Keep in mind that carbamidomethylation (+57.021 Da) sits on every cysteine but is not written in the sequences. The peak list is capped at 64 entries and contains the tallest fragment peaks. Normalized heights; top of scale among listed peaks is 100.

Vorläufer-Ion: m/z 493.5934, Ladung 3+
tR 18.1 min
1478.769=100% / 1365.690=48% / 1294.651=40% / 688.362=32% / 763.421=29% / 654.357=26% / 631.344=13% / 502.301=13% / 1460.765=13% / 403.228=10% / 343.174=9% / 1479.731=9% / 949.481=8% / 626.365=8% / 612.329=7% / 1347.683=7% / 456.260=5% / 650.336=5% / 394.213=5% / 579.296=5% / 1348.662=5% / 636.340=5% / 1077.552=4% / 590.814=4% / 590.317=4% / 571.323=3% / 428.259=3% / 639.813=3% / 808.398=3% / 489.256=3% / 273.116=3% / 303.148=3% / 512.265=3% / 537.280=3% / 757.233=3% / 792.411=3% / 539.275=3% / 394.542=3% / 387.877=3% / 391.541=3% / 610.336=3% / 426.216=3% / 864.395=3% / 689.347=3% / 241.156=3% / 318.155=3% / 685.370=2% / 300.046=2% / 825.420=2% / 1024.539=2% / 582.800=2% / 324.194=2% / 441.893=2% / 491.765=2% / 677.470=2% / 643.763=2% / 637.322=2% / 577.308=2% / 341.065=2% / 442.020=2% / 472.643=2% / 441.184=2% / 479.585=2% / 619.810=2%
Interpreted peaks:
y3+ +LDR	403.228
y4+ +V	502.301
y5+ +E	631.344
y6+ +G	688.362
y7+ +H	825.420
y9++ +PT	512.265
y10++ +R	590.317
y11+ +D	1294.651
y12+ +A	1365.690
b4+	456.260
b6+ +PT	654.357
y2-NH3+	273.116
y7-NH3+	808.398
y12-H2O+	1347.683
y12-NH3+	1348.662
b6-H2O+	636.340
b6-NH3+	637.322
a4+	428.259
a6+	626.365
precursor+	1478.769
ADR internal	343.174
y10++ iso1	590.814
Peptide call: LADRPTHGEVLDR
Match confidence: secure
Formula: C62H103N21O21
Calculated monoisotopic mass: 1477.7637 Da
Precursor error: -3.6 ppm
Bond coverage: 9 of 12
Organism: Caulobacter vibrioides
Neutral mass: 1477.758 Da
Residues the ladder does not order: P5-T6, L11-R13

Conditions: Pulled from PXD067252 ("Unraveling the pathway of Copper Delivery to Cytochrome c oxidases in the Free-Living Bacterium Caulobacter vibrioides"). Sample origin: Caulobacter vibrioides NA1000. The sample: strain: NA1000; material: whole cells. The proteins underwent trypsin digestion. Instrument | timsTOF Pro.